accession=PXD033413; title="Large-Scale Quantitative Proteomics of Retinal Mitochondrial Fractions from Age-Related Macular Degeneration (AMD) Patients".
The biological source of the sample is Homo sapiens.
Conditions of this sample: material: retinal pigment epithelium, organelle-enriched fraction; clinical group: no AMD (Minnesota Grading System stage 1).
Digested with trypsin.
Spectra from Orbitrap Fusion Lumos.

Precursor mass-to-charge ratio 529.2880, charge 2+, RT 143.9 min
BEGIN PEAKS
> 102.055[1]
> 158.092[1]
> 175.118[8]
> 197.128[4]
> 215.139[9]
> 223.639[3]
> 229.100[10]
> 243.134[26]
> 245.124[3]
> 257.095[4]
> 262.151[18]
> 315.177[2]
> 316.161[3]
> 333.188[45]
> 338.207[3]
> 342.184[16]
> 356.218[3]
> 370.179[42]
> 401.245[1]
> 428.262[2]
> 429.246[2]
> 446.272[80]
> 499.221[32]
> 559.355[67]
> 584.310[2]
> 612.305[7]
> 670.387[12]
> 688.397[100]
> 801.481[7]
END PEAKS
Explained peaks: 688.397 (y6), 446.272 (y4), 559.355 (y5), 333.188 (y3), 370.179 (b3), 499.221 (b4), 243.134 (internal IE), 262.151 (y2), 342.184 (a3), 670.387 (y6-H2O), 229.100 (a2), 215.139 (internal IE-CO), 175.118 (y1), 612.305 (b5), 801.481 (y7), 257.095 (b2), 223.639 (y4(2+)), 356.218 (internal LIE), 338.207 (internal LIE-H2O), 245.124 (y2-NH3), 316.161 (y3-NH3), 429.246 (y4-NH3), 315.177 (y3-H2O), 584.310 (a5), 428.262 (y4-H2O), 102.055 (immonium E), 401.245 (y7(2+)), 158.092 (y1-NH3)
Proposed sequence: C(+39.99)LIEILASR
Conf.: 75%
Close rivals: anything else (25%)
Neutral mass: 1056.561 Da